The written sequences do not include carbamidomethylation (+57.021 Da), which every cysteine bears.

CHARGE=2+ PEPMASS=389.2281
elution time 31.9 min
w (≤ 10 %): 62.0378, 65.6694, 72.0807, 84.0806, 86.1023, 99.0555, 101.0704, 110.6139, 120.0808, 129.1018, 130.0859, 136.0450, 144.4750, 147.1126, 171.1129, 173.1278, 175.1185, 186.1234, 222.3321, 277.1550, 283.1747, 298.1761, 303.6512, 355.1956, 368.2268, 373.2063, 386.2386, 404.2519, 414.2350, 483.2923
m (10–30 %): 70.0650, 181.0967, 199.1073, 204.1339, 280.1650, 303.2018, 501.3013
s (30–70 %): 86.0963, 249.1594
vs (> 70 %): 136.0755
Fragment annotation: 70.0650 [P immonium], 72.0807 [V immonium], 84.0806 [K-NH3 immonium], 86.0963 [L/I immonium], 129.1018 [y1-H2O], 130.0859 [y1-NH3], 136.0755 [Y immonium], 147.1126 [y1], 171.1129 [internal PT-CO], 181.0967 [internal PT-H2O], 186.1234 [y2-H2O], 199.1073 [internal PT], 204.1339 [y2], 249.1594 [a2], 277.1550 [b2], 280.1650 [internal PTV-H2O], 298.1761 [internal PTV], 303.2018 [y3], 355.1956 [internal PTVG], 386.2386 [y4-H2O], 404.2519 [y4], 483.2923 [y5-H2O], 501.3013 [y5]
What it could be: {"LYPTVGK": "98%"}
Backbone bonds with an ion: 5 of 6
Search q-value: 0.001
From protein: Mitochondrial fission process protein 1 (MTFP1, Q9UDX5)
Residues: 156-162
Organism: Homo sapiens
Measured neutral mass: 776.442 Da
Residues the ladder does not order: L1-Y2

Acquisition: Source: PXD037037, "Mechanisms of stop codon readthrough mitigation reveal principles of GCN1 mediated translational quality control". The study's record names Caenorhabditis elegans and Homo sapiens. The peptides come from proteins digested with trypsin. Fragmentation: HCD; instrument: Q Exactive HF.